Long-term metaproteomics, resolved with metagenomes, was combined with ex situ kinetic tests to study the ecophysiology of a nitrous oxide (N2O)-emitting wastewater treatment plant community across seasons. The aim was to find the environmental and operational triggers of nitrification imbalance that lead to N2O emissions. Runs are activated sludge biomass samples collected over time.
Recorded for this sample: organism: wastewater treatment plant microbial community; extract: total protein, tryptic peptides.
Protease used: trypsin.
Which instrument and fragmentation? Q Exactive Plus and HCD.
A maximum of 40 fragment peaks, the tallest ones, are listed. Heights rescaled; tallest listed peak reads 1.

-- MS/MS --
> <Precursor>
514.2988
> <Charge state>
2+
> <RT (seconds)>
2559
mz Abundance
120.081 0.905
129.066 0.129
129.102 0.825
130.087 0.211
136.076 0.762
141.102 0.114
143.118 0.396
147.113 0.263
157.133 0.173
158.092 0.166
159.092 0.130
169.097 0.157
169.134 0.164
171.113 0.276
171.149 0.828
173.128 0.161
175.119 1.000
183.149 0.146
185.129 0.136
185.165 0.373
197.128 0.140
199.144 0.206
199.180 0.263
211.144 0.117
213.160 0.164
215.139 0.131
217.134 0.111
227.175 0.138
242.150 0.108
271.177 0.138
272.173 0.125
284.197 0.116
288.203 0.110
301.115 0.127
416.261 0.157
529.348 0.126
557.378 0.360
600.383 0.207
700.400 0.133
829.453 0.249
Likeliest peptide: VVNDALGALR
Confidence: firm, 99%
Not ruled out: nothing close
Molecular formula: C44H78N14O14; Monoisotopic mass: 1026.5822 Da; Mass error: +0.8 ppm; Share of listed intensity explained: 32%; Bonds covered: 6 of 9; Neutral mass: 1026.583 Da; Residues whose order the peaks leave open: N3-D4, G7-A8
Peaks accounted for: 158.09 y1-NH3; 171.15 a2; 175.12 y1; 199.14 b2; 242.15 ALG internal; 271.18 y2-NH3; 288.20 y2; 301.12 NDA internal; 416.26 y4; 529.35 y5; 600.38 y6; 829.45 y8